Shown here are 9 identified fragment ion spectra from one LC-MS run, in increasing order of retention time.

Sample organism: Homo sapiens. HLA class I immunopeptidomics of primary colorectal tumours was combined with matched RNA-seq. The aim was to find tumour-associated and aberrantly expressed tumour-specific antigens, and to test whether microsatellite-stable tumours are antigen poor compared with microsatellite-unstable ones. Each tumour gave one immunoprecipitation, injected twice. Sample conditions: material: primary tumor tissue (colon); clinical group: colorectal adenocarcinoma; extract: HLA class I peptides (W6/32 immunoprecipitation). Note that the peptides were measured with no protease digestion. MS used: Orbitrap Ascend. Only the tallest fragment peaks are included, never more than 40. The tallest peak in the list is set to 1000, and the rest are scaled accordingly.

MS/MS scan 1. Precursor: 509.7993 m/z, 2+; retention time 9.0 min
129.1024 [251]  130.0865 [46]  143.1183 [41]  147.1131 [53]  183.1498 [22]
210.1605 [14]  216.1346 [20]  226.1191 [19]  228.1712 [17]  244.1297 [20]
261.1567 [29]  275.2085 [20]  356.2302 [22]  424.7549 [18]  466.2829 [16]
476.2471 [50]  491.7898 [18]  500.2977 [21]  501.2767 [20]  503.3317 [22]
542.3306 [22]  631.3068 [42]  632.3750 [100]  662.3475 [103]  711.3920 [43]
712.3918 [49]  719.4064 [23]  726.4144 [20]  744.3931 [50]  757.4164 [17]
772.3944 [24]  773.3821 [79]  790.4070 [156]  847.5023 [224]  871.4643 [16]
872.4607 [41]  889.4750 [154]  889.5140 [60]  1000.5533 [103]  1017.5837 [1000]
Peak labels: 147.1131 y1+, 275.2085 y2+, 466.2829 y8++, 631.3068 b6+, 744.3931 b7+, 129.1024 y1-H2O+, 130.0865 y1-NH3+
Best candidate: SSNDKVIKK, 90%; or KDKEKDKK, 5%
The evidence is split between these peptides.
Modifications: none
Protein match: Aldehyde dehydrogenase, dimeric NADP-preferring (ALDH3A1, P30838)
Location: 368-376

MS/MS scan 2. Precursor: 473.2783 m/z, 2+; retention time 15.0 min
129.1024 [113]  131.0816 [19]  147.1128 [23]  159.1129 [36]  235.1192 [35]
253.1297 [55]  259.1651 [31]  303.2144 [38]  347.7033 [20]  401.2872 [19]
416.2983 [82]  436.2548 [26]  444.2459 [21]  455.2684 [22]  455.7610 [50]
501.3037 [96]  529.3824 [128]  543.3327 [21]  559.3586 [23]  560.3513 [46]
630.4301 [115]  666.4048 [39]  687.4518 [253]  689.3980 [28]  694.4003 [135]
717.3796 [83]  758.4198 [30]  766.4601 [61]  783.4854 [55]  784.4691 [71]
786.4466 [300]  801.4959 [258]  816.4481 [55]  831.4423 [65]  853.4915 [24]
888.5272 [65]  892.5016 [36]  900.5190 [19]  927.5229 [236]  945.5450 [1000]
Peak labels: 147.1128 y1+, 303.2144 y2+, 416.2983 y3+, 529.3824 y4+, 630.4301 y5+, 687.4518 y6+, 801.4959 y7+, 888.5272 y8+, 129.1024 y1-H2O+, 783.4854 y7-H2O+, 784.4691 y7-NH3+, 436.2548 y8-NH3++, 945.5450 p+
Best candidate: GSNGTIIRK, 99%
Modifications: none
Protein match: Mucin-5B (MUC5B, Q9HC84)
Location: 1290-1298
Looks chimeric with: KVTDPSVAK, charge 2, m/z 472.78; its peaks: 444.2459 b4+, 501.3037 y5+, 717.3796 y7+, 816.4481 y8+

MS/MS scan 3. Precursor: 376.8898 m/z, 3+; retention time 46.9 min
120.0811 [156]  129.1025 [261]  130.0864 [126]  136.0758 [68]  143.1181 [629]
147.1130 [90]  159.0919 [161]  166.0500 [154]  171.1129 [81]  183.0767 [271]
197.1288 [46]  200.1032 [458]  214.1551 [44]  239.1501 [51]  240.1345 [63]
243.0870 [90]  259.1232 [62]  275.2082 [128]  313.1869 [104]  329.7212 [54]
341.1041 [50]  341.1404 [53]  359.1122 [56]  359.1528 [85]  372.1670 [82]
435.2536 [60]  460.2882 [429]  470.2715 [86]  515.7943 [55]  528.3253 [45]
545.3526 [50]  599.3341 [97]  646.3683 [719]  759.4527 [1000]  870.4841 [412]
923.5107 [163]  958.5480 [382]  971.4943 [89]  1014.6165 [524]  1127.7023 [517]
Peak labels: 147.1130 y1+, 275.2082 y2+, 460.2882 y4+, 646.3683 y5+, 759.4527 y6+, 958.5480 y8+, 171.1129 b2+, 129.1025 y1-H2O+, 130.0864 y1-NH3+, 870.4841 y7-NH3+, 143.1181 a2+, 214.1551 a3+, 200.1032 int. AQ, 313.1869 int. AQL, 372.1670 int. WGQ, 159.0919 imm W
Best candidate: AVAQLWGQKK, 99%
Modifications: none
Protein match: ETS-related transcription factor Elf-3 (ELF3, P78545)
Location: 310-319

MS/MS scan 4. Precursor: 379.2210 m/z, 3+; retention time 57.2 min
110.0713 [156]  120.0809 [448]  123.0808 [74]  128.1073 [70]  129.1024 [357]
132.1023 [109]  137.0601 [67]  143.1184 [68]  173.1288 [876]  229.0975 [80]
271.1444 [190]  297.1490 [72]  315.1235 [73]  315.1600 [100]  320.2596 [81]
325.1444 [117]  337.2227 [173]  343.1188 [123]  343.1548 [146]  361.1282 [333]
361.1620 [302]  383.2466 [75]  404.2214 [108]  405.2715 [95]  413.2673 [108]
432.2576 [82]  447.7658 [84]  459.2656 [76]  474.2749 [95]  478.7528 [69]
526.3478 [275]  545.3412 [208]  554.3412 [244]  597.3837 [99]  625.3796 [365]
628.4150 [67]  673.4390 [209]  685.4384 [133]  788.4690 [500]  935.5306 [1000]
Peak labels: 432.2576 y3+, 545.3412 y4+, 673.4390 y5+, 337.2227 y5++, 788.4690 y6+, 935.5306 y7+, 129.1024 y1-H2O+, 459.2656 y7-H2O++, 173.1288 a2+, 120.0809 imm F
Best candidate: SIFDKIREK, 99%
Modifications: none
Protein match: Gamma-tubulin complex component 5 (TUBGCP5, Q96RT8)
Location: 741-749

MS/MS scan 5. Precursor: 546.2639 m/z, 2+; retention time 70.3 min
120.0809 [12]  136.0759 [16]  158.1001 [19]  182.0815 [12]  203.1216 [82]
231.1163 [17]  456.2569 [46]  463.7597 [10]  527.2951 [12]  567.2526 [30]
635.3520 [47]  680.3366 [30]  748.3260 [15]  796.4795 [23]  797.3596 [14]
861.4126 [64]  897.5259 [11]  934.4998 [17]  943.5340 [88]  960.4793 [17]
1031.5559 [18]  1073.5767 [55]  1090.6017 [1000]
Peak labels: 182.0815 y1+, 748.3260 y6+, 861.4126 y7+, 960.4793 y8+, 231.1163 b2+, 797.3596 b7+, 203.1216 a2+, 136.0759 imm Y
Best candidate: MVLNSHDLY, 90%
Modifications: none
Protein match: Engulfment and cell motility protein 1 (ELMO1, Q92556)
Location: 208-216
Looks chimeric with: RAIDALREF, charge 2, m/z 545.80; its peaks: 456.2569 b4+, 527.2951 b5+, 635.3520 y5+, 796.4795 b7+, 934.4998 y8+

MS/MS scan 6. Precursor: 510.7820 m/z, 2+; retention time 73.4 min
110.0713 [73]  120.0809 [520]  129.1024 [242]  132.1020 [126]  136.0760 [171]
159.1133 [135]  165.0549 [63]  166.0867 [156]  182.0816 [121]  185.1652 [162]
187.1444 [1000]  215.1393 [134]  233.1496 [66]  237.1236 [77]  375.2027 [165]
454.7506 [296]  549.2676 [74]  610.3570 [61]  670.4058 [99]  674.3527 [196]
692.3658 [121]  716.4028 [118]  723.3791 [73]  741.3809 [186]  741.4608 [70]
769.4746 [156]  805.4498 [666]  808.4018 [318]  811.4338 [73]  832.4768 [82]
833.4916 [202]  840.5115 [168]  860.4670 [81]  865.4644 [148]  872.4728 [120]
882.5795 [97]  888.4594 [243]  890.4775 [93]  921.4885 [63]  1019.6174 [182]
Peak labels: 166.0867 y1+, 237.1236 y2+, 549.2676 y5+, 808.4018 y7+, 921.4885 y8+, 185.1652 a2+, 120.0809 imm F
Best candidate: VLKMPSQAF, 99%
Modifications: none
Protein match: Ral GTPase-activating protein subunit alpha-1 (RALGAPA1, Q6GYQ0)
Location: 593-601

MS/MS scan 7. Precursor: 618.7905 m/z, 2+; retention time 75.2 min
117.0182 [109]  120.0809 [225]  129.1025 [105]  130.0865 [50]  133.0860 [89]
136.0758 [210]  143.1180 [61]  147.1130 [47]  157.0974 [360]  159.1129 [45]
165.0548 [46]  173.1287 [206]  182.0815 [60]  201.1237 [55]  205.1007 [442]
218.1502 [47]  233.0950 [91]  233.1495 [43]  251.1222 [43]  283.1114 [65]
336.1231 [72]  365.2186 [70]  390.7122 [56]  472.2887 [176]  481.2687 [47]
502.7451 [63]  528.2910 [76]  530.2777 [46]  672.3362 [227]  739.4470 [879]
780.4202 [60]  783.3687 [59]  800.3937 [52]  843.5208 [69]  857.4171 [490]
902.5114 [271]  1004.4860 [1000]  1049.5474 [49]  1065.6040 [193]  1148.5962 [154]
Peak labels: 147.1130 y1+, 218.1502 y2+, 365.2186 y3+, 672.3362 y6+, 800.3937 y7+, 857.4171 y8+, 1004.4860 y9+, 502.7451 y9++, 233.0950 b2+, 129.1025 y1-H2O+, 130.0865 y1-NH3+, 201.1237 y2-NH3+, 783.3687 y7-NH3+, 205.1007 a2+, 120.0809 imm F, 136.0758 imm Y
Best candidate: TMFGQGSYFAK, 99%
Modifications: none
Protein match: Protein mono-ADP-ribosyltransferase TIPARP (TIPARP, Q7Z3E1)
Location: 557-567
Looks chimeric with: STM(+15.99)YPGLPSRL, charge 2, m/z 619.32; its peaks: 336.1231 b3+, 472.2887 y4+, 739.4470 y7+, 902.5114 y8+, 1049.5474 y9+

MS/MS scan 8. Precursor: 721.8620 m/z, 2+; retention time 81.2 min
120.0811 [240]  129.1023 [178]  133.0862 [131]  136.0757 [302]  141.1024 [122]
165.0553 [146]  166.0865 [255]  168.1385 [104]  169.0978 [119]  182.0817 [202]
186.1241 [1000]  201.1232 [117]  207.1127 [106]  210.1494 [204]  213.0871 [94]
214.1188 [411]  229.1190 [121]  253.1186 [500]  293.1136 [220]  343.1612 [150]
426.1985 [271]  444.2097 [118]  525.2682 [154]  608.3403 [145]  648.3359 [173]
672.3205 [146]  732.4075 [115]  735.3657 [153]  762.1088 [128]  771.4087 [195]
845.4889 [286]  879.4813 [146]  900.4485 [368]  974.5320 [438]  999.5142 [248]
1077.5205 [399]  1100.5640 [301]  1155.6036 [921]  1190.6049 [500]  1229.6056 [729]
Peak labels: 166.0865 y1+, 253.1186 y2+, 608.3403 y5+, 771.4087 y6+, 900.4485 y7+, 999.5142 y8+, 1100.5640 y9+, 1229.6056 y10+, 214.1188 b2+, 343.1612 b3+, 444.2097 b4+, 672.3205 b6+, 1077.5205 b9+, 1190.6049 b10+, 426.1985 b4-H2O+, 525.2682 b5-H2O+, 186.1241 a2+, 201.1232 int. TV, 229.1190 int. VE, 293.1136 int. EY, 120.0811 imm F, 136.0757 imm Y
Best candidate: NVETVEYKNISF, 99%
Modifications: none

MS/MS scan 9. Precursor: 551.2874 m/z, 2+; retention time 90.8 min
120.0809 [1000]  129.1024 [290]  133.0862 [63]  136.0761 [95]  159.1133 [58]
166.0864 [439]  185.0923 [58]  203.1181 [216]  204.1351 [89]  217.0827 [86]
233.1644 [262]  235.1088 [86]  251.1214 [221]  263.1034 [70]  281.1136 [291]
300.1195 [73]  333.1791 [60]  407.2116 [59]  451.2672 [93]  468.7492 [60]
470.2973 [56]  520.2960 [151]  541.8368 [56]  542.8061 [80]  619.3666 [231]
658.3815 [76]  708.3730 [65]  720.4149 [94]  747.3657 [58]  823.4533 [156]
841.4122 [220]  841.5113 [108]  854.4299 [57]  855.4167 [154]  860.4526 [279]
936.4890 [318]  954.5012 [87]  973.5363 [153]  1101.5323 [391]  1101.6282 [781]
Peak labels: 166.0864 y1+, 281.1136 y2+, 823.4533 y7+, 954.5012 y8+, 407.2116 b3+, 520.2960 b4+, 619.3666 b5+, 720.4149 b6+, 936.4890 b8+, 468.7492 b8++, 263.1034 y2-H2O+, 251.1214 a2+, 217.0827 int. TD, 120.0809 imm F
Best candidate: FMKIVTTDF, 99%
Modifications: none
Protein match: Lysosomal Pro-X carboxypeptidase (PRCP, P42785)
Location: 218-226